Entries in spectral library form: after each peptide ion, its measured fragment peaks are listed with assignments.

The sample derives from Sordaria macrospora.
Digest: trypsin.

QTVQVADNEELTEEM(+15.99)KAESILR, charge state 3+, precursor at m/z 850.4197
-----
175.115; 0.10
184.108; 0.05
185.092; 0.08
200.139; 0.05 = int KA
202.119; 0.07 = a2
212.103; 0.17 = b2-H2O
228.135; 0.19 = int VQ
230.114; 0.17 = b2
266.149; 0.08
294.144; 0.20
301.787; 0.04
311.171; 0.17 = b3-H2O
312.154; 0.11 = b3-NH3
329.181; 0.20 = b3
401.289; 0.05 = y3
439.229; 0.09 = b4-H2O
440.214; 0.26 = b4-NH3
457.239; 0.06 = b4
488.318; 0.16 = y4
538.295; 0.08 = b5-H2O
539.283; 0.14 = b5-NH3
617.365; 0.13 = y5
640.253; 0.03
688.396; 0.25 = y6
718.871; 0.03
782.891; 0.03 = y13(2+)
816.488; 0.10 = y7
823.412; 0.20
844.748; 0.33 = parent-NH3(3+)
847.912; 0.03
899.517; 0.09
930.448; 0.07
963.528; 0.05 = y8
965.464; 0.08
965.978; 0.19
967.437; 0.04 = b9-H2O
988.958; 0.04 = y17-NH3(2+)
1015.004; 0.04
1015.498; 0.09
1028.566; 0.09 = y9-CH4SO
1047.991; 0.03
1079.526; 0.04
1092.565; 0.15 = y9
1096.490; 0.11 = b10-H2O
1111.519; 0.09
1157.606; 0.04 = y10-CH4SO
1161.056; 0.11
1221.605; 0.12 = y10
1258.646; 0.19
1322.688; 0.14 = y11
1323.656; 0.16
1371.739; 0.04 = y12-CH4SO
1372.732; 0.04 = y12-CH4SO M+1
1435.726; 0.08 = y12
1500.792; 0.03 = y13-CH4SO
1565.752; 0.04
1807.863; 0.15 = y15
1922.901; 0.21 = y16
1993.940; 1.00 = y17
2093.009; 0.51 = y18
2140.018; 0.12
2203.048; 0.06 = y19-H2O
2204.028; 0.34 = y19-NH3
2259.743; 0.03
-----
ID confidence: 99%

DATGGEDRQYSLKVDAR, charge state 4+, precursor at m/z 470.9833
-----
131.080; 0.02
136.075; 0.10 = Y immonium
141.066; 0.14
159.077; 0.70 = a2
175.119; 0.08 = y1
187.071; 0.21 = b2
197.441; 0.03
224.102; 0.04
229.129; 0.03 = y2-NH3
242.113; 0.03
242.185; 0.02 = int LK
246.156; 1.00 = y2
286.163; 0.03 = y5-NH3(2+)
294.677; 0.07 = y5(2+)
343.198; 0.02 = int KVD
351.217; 0.02 = y6(2+)
361.182; 0.17 = y3
389.677; 0.03
394.734; 0.02 = y7(2+)
431.187; 0.02
450.909; 0.04 = y11(3+)
460.252; 0.37 = y4
466.480; 0.05 = parent-H2O(4+)
488.704; 0.02
507.255; 0.02
512.931; 0.05 = y13(3+)
515.213; 0.02
559.617; 0.03
568.945; 0.05
572.739; 0.02
581.744; 0.02 = b11-H2O(2+)
588.347; 0.30 = y5
618.343; 0.02 = y10(2+)
643.280; 0.02
675.853; 0.03 = y11(2+)
701.429; 0.11 = y6
744.327; 0.03
768.885; 0.07 = y13(2+)
788.467; 0.09 = y7
788.896; 0.02 = y14-NH3(2+)
806.336; 0.02
875.364; 0.04
893.374; 0.06
949.428; 0.02
951.515; 0.02 = y8
976.414; 0.04
978.463; 0.03
990.554; 0.02
994.428; 0.08
1006.457; 0.11
1079.512; 0.06
1080.479; 0.02
1107.500; 0.13
1134.548; 0.02
1291.622; 0.02
1348.604; 0.02
1348.640; 0.12
1449.700; 0.18
1593.795; 0.67 = y14
1616.120; 0.02
1694.839; 0.48 = y15
1743.216; 0.02
1757.870; 0.07
1844.891; 0.07
-----
ID confidence: 99%

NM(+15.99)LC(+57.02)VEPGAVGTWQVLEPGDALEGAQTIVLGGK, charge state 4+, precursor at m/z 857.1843
-----
240.093; 0.07
243.134; 0.07 = int LE
258.109; 0.05 = int EGA
261.156; 0.25 = y3
262.086; 0.27 = b2
270.108; 0.34 = int PGD
288.203; 0.32
313.150; 0.08
315.144; 0.10 = int WQ
327.132; 0.10
341.145; 0.22 = int PGDA
374.239; 0.29 = y4
375.168; 0.14 = b3
381.139; 0.08
435.271; 0.59
444.193; 0.07
452.180; 0.14
454.229; 0.10 = int PGDAL
473.307; 0.26 = y5
535.200; 0.14 = b4
543.258; 0.06
548.355; 0.27
565.263; 0.04
572.282; 0.05
583.273; 0.24 = int PGDALE
586.392; 0.15 = y6
634.272; 0.14 = b5
649.405; 0.14
653.326; 0.07
671.334; 0.04
687.442; 0.27 = y7
746.285; 0.09 = b6-NH3
754.406; 0.04 = y16-H2O(2+)
763.283; 0.30
764.308; 0.09
797.383; 0.14
798.426; 0.05
800.396; 0.07
814.394; 0.04
815.506; 0.18 = y8
816.492; 0.05
886.539; 0.16 = y9
896.461; 0.14
897.448; 0.04
905.476; 0.04
917.384; 0.06 = b8
943.556; 1.00 = y10
988.425; 0.39 = b9
1025.486; 0.05
1043.497; 0.04
1054.584; 0.08 = y11-H2O
1072.603; 0.67 = y11
1087.491; 0.22 = b10
1088.479; 0.07
1138.568; 0.15
1156.574; 0.07
1185.680; 0.15 = y12
1186.666; 0.04
1227.530; 0.10 = b12-H2O
1245.552; 0.11 = b12
1256.717; 0.08 = y13
1270.600; 0.04
1525.839; 0.77 = y16
1526.817; 0.15
-----
ID confidence: 99%

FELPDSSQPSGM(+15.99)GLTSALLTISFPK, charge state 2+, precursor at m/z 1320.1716
-----
198.487; 0.03
213.087; 0.13 = int PD
226.154; 0.06 = y2-H2O
244.166; 0.53 = y2
249.123; 0.07 = a2
277.118; 0.32 = b2
282.108; 0.07 = int PDS-H2O
300.119; 0.21 = int PDS
369.139; 0.09
386.165; 0.05
387.151; 0.03 = int PDSS
390.203; 0.11 = b3
391.235; 0.15 = y3
404.178; 0.15
474.198; 0.06
478.267; 0.39 = y4
479.194; 0.03
497.196; 0.22
515.209; 0.50 = int PDSSQ
591.348; 0.14 = y5
628.295; 0.11
642.288; 0.03
662.276; 0.03
689.310; 0.07 = b6
692.399; 0.31 = y6
773.305; 0.03
776.344; 0.05 = b7
793.361; 0.04
805.487; 0.11 = y7
806.480; 0.06
868.433; 0.04
868.961; 0.07
876.402; 0.03
886.380; 0.13 = b8-H2O
904.405; 0.20 = b8
918.572; 0.11 = y8
919.560; 0.06
931.445; 0.03
958.530; 0.03
989.590; 0.09 = y9
1044.531; 0.05
1076.638; 0.11 = y10
1077.625; 0.04
1126.080; 0.13
1177.678; 0.27 = y11
1347.794; 0.25 = y13
1475.777; 0.03
1488.829; 0.07
1494.787; 0.04
1552.835; 0.07
1639.842; 0.07
1654.931; 0.05
1671.933; 0.64 = y17-CH4SO
1673.892; 0.07
1717.887; 0.04 = y17-H2O
1718.922; 0.04 = y17-NH3
1735.938; 0.49 = y17
1736.929; 1.00 = y17 M+1
1737.864; 0.17
1846.936; 0.03 = y18-NH3
1863.972; 0.04 = y18
1886.963; 0.03
1950.987; 0.09 = y19
2250.129; 0.03 = y22
-----
ID confidence: 99%

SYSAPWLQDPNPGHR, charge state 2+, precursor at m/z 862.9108
-----
125.071; 0.02
126.450; 0.01
126.474; 0.01
129.103; 0.05
136.076; 0.05 = Y immonium
159.092; 0.02 = W immonium
175.119; 0.07 = y1
216.097; 0.01
223.107; 0.16 = a2
245.128; 0.04
251.103; 0.14 = b2
256.146; 0.09 = int PW-CO
272.173; 0.01
284.139; 0.21 = int PW
320.123; 0.24 = b3-H2O
338.134; 0.11 = b3
348.189; 0.01
363.167; 0.01
391.160; 0.12 = b4-H2O
397.224; 0.08 = int PWL
424.198; 0.02
466.252; 0.16 = y4
488.212; 0.01 = b5-H2O
525.282; 0.05 = int PWLQ
531.271; 0.01
550.228; 0.01
555.298; 0.01
593.274; 0.01
606.303; 0.01
610.298; 0.02 = y10(2+)
623.288; 0.01
640.308; 0.16 = int PWLQD
650.310; 0.01 = y11-NH3(2+)
658.827; 0.34 = y11(2+)
674.299; 0.02 = b6-H2O
677.347; 1.00 = y6
694.342; 0.04 = y12(2+)
711.350; 0.01
787.373; 0.02 = b7-H2O
792.377; 0.16 = y7
805.388; 0.01 = b7
851.395; 0.02
886.449; 0.02
903.407; 0.02 = y8-NH3
920.434; 0.24 = y8
930.447; 0.01
934.481; 0.03
979.443; 0.01
1033.523; 0.28 = y9
1034.494; 0.05
1035.480; 0.03
1044.482; 0.01
1048.457; 0.02
1061.528; 0.03
1142.528; 0.01
1219.588; 0.11 = y10
1260.598; 0.02
1299.616; 0.02 = y11-NH3
1316.647; 0.56 = y11
1317.630; 0.04
1387.686; 0.01 = y12
1474.680; 0.05
1692.528; 0.02
-----
ID confidence: 99%